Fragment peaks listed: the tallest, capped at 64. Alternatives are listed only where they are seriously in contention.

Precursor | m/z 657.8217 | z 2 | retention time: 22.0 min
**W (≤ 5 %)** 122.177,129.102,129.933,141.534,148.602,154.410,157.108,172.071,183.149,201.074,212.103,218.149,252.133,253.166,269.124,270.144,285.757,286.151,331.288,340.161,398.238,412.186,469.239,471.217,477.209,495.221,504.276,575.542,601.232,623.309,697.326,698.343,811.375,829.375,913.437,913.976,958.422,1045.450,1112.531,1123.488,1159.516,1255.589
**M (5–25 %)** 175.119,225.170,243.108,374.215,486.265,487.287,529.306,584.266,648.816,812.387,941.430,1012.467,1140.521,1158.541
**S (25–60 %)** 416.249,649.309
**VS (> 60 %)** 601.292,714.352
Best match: RLSEDPNEAQR, probability 0.99
Modifications: none | Monoisotopic mass: 1313.6324 Da | Mass error: -2.7 ppm | Bonds covered: 10 of 10 | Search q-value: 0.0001 | Order not fixed by the main ion series: none
Ions assigned:
y1	175.12
y3	374.22
y6	714.35
y7	829.38
y8	958.42
y9	1045.45
y10	1158.54
b4	486.27
b5	601.29
b6	698.34
b7	812.39
b8	941.43
b8(2+)	471.22
b9	1012.47
b10	1140.52
y1-H2O	157.11
y2-NH3	286.15
y6-NH3	697.33
y7-H2O	811.38
b2-NH3	253.17
b4-NH3	469.24
b5-NH3	584.27
b10-NH3	1123.49
a8	913.44
a10	1112.53
precursor-H2O(2+)	648.82
precursor-NH3(2+)	649.31
internal PN	212.10

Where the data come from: Source species: Marchantia polymorpha. The digest was prepared with trypsin. Spectra from Orbitrap Exploris 480, fragmentation method HCD.